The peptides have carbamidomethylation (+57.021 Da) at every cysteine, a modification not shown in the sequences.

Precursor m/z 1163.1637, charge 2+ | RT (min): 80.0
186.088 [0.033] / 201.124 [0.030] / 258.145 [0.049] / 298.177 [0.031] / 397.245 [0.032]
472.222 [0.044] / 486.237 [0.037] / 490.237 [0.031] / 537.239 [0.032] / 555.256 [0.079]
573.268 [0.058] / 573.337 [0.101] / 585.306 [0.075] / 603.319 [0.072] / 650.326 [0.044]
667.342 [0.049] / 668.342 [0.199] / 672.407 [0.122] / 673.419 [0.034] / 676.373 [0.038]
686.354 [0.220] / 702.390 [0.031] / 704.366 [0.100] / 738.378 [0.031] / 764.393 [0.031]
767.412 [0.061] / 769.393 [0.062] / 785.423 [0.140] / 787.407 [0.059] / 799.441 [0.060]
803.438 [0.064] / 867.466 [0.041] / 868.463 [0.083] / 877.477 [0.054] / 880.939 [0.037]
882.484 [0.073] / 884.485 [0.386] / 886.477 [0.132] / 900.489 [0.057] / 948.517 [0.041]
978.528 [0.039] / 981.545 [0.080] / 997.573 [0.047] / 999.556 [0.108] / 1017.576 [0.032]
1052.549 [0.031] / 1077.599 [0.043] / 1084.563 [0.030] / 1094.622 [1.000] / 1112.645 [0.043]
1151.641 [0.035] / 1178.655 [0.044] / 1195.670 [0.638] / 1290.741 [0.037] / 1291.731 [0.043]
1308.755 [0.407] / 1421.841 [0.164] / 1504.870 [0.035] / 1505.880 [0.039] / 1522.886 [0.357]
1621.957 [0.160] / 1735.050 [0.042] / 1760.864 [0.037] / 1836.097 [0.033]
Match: TVGMTTLVTLLTPLPDVNQLAK, high
Molecular formula: C104H181N25O32S | Monoisotopic mass: 2324.3025 Da | Mass error: +4.4 ppm | Bond coverage: 15 of 21 | Taxon: Photorhabdus laumondii | Neutral mass: 2324.313 Da | Order taken from the database: M4-T5, P15-D16, N18-K22
Ions assigned:
201.124 b2
258.145 b3
472.222 b5-H2O
490.237 b5
573.268 b6-H2O
573.337 y5
667.342 PDVNQL internal
672.407 y6
673.419 y6 M+1
676.373 a7
686.354 b7-H2O
704.366 b7
785.423 b8-H2O
803.438 b8
867.466 y8-NH3
884.485 y8
886.477 b9-H2O
997.573 y9
999.556 b10-H2O
1017.576 b10
1077.599 y10-NH3
1094.622 y10
1112.645 y21^2
1178.655 y11-NH3
1195.670 y11
1290.741 y12-H2O
1291.731 y12-NH3
1308.755 y12
1421.841 y13
1504.870 y14-H2O
1505.880 y14-H2O M+1
1522.886 y14
1621.957 y15
1735.050 y16
1836.097 y17

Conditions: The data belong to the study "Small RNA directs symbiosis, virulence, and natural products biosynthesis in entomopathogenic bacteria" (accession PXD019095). The sample is from Photorhabdus laumondii. Peptides were produced with trypsin as the protease. Spectrometer: Q Exactive.